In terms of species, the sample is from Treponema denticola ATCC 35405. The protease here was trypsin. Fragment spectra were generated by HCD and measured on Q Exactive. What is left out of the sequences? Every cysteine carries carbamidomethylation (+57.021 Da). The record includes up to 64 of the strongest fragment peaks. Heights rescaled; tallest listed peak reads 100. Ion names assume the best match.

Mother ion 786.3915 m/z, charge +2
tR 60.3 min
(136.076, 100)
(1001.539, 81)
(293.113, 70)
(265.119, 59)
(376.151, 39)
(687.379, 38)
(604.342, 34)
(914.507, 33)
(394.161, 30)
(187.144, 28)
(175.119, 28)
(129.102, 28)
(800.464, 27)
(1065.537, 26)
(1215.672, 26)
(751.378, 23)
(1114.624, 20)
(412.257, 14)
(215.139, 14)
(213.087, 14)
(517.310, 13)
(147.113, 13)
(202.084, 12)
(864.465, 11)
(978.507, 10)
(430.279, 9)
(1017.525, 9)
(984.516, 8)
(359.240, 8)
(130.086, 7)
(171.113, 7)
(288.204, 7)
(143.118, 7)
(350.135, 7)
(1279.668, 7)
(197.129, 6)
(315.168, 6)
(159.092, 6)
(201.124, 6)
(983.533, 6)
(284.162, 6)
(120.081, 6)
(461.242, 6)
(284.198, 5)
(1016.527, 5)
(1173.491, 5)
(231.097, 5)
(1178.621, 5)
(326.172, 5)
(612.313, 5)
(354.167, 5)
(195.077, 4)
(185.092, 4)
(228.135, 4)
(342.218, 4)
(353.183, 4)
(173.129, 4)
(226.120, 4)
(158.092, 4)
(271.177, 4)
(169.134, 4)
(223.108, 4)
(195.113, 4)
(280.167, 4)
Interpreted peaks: y1 +R at 175.119 | y2 +L at 288.204 | y3 +A at 359.240 | y4 +A at 430.279 | y5 +S at 517.310 | y6 +S at 604.342 | y7 +M[Oxidation] at 751.378 | y8 +L at 864.465 | y9 +N at 978.507 | y10 +S at 1065.537 | y11 +L at 1178.621 | y12 +T at 1279.668 | b2 +YE at 293.113 | b3 +T at 394.161 | y1-NH3 at 158.092 | y2-NH3 at 271.177 | y3-NH3 at 342.218 | y7-CH4SO at 687.379 | y8-CH4SO at 800.464 | y9-CH4SO at 914.507 | y10-CH4SO at 1001.539 | y11-CH4SO at 1114.624 | y12-CH4SO at 1215.672 | b3-H2O at 376.151 | a2 at 265.119 | internal LS-CO at 173.129 | internal TL-CO at 187.144 | internal TL-H2O at 197.129 | internal LS at 201.124 | internal SN at 202.084 | internal ET-H2O at 213.087 | internal TL at 215.139 | internal NL at 228.135 | internal ET at 231.097 | internal LSN at 315.168 | imm. Y at 136.076
Best candidate: YETLSNLM[Oxidation]SSAALR - 99%
Molecular formula: C66H110N18O24S
Calculated monoisotopic mass: 1570.7661 Da
Explained intensity: 81%
Backbone bonds with an ion: 12 of 13
Protein's organism: Treponema denticola
Observed mass: 1570.768 Da
Order taken from the database: Y1-E2